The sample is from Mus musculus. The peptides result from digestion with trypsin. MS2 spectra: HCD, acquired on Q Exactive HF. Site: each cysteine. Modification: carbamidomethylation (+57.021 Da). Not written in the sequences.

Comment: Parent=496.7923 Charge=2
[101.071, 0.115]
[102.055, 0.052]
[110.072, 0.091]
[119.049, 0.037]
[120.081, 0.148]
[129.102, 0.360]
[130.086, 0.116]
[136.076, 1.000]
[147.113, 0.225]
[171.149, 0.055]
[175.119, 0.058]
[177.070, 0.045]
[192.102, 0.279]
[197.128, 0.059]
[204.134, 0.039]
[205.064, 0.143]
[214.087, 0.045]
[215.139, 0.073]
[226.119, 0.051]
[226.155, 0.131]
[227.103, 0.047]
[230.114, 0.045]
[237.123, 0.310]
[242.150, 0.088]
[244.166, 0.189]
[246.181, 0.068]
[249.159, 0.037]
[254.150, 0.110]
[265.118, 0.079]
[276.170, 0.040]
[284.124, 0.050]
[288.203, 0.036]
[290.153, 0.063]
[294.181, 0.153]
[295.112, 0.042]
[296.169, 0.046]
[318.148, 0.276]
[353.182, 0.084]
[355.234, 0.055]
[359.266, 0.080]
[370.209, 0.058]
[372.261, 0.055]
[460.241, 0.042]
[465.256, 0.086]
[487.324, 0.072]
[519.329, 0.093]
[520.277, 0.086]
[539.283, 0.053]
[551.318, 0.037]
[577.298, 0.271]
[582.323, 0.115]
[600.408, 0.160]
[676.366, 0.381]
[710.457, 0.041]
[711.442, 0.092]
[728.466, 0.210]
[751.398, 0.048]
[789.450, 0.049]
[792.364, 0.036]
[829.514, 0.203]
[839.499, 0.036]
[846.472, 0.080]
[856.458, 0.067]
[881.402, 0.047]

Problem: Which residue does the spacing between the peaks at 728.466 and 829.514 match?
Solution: A residue mass of 101.048, that of threonine (T), matches the observed gap of 101.048.

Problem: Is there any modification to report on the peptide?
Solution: None to report.

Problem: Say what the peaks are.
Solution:
- y1 +K, 147.113
- y2 +V, 246.181
- y3 +L, 359.266
- y4 +Q, 487.324
- y4(2+), 244.166
- y5 +L, 600.408
- y6 +Q, 728.466
- y7 +T, 829.514
- b2 +YT, 265.118
- b7, 846.472
- y1-H2O, 129.102
- y1-NH3, 130.086
- y6-NH3, 711.442
- a2, 237.123
- internal LQL, 355.234
- internal QLQ, 370.209
- immonium Q, 101.071
- immonium Y, 136.076

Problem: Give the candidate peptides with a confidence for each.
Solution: YTQLQLVK [firm, 99%]

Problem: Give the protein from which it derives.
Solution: NACHT, LRR and PYD domains-containing protein 3 (Nlrp3, Q8R4B8), residues 164 to 171.